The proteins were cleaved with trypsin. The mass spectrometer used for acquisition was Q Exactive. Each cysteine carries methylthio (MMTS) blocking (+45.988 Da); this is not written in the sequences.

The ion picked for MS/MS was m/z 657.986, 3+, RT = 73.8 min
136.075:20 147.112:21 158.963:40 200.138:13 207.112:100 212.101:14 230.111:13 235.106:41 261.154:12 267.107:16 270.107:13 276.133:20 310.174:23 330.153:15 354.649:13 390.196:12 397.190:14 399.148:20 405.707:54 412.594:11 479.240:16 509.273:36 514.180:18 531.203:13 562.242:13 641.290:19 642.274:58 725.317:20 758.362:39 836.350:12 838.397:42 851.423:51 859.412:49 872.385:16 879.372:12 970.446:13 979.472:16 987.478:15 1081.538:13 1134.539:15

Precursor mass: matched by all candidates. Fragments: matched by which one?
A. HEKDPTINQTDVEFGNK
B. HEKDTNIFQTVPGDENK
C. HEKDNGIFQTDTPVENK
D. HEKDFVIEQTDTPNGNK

Chosen: B (HEKDTNIFQTVPGDENK).

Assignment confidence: very high, 99%
Annotated peaks: {"147.11": "y1", "261.15": "y2", "390.20": "y3", "562.24": "y5", "330.15": "y6²⁺", "758.36": "y7", "859.41": "y8", "987.48": "y9", "1134.54": "y10", "267.11": "b2", "725.32": "b6", "838.40": "b7", "641.29": "y6-H2O", "642.27": "y6-NH3", "970.45": "y9-NH3", "354.65": "b6-NH3²⁺", "270.11": "int PGD", "399.15": "int PGDE"}